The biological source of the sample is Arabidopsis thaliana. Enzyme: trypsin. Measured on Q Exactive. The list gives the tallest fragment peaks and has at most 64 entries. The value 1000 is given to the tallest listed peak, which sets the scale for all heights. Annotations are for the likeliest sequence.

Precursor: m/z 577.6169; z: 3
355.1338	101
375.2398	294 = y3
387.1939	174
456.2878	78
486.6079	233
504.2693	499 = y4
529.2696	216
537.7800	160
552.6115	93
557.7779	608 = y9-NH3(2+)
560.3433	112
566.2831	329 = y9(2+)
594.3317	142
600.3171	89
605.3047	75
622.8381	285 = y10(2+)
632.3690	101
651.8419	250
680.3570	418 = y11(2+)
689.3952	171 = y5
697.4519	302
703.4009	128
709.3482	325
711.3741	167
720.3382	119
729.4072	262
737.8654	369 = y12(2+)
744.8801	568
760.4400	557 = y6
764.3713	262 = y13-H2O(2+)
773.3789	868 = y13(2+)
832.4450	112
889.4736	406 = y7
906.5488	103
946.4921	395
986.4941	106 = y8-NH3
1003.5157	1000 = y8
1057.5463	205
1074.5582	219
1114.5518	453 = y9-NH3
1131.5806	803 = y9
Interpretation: GQADDIQNEAK[Carbamidomethyl]ELSR (moderate)